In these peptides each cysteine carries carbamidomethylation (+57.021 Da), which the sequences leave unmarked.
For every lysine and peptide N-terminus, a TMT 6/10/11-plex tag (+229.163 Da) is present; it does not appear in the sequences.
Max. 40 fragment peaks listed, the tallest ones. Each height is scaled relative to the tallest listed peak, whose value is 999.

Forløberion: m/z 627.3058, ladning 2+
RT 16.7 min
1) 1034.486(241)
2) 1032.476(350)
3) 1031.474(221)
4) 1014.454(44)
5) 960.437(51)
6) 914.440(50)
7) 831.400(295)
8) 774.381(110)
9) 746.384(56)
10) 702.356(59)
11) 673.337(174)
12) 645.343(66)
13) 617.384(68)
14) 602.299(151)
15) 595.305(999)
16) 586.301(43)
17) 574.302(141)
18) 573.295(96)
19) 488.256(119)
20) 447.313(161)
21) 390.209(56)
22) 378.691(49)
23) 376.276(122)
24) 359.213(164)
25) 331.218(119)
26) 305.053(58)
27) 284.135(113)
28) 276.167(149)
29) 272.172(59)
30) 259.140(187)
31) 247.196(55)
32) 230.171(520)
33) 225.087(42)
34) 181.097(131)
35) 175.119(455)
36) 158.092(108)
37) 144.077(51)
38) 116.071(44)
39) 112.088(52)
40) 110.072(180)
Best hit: EENATGM(ox)TR
Reliability: 0.99
Close rivals: n/a
Modified residues: oxidation on M7; Mass error: +4.0 ppm; Backbone bonds with an ion: 8 of 8; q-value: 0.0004; Source protein: N6-Methyl-AMP deaminase (Mapda, Q80SY6); Residues: 109-117; Taxon: Mus musculus; Neutral mass: 1252.597 Da; Residues whose order the peaks leave open: none
Explained peaks: precursor-64(2+) 595.31; intact tag 230.17; y1 175.12; b6 831.40; y2-17 259.14; b4 673.34; b1 359.21; b3 602.30; y2 276.17; a3 574.30; a1 331.22; b2 488.26; b5 774.38; y1-17 158.09; a4 645.34; y7-64 702.36; a5 746.38; imm. R-17 112.09; b7-18 960.44; b7-64 914.44

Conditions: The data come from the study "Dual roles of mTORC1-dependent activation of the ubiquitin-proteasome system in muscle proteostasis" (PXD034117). Origin (species): Mus musculus. Conditions of this sample: material: skeletal muscle. Digestion protease: trypsin. Which instrument? Q Exactive HF.